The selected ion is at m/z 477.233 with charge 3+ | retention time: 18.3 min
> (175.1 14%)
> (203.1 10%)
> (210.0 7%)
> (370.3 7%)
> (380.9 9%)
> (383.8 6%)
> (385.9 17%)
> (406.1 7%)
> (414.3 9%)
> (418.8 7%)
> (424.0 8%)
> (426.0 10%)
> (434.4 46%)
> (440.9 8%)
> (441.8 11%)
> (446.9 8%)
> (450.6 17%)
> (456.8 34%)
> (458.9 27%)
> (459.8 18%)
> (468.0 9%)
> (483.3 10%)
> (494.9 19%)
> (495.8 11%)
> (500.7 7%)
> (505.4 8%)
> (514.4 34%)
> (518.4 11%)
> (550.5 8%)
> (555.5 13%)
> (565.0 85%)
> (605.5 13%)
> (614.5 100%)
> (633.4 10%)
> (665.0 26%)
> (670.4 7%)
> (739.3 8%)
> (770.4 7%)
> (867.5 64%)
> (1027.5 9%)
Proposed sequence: TTVTC(cam)PHDQSRK
Assignment confidence: high
Mods: carbamidomethylation on C5; Elemental formula: C57H96N20O21S; Matched intensity: 68%; Cleavages seen: 8 of 11; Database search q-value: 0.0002; Residues the ladder does not order: Q9-K12
Annotated peaks: a2 (175.1); b2 (203.1); y6++ (385.9); y7++ (434.4); b8++ (456.8); y8-H2O++ (505.4); y8++ (514.4); y4 (518.4); b10-H2O++ (555.5); y9++ (565.0); y10-H2O++ (605.5); y10++ (614.5); y5 (633.4); y11++ (665.0); y6 (770.4); y7 (867.5); y8 (1027.5)

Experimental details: Proteolysis was carried out with trypsin. Spectra from Orbitrap Fusion Lumos. Low-resolution MS/MS; allow 0.5 m/z on fragment masses.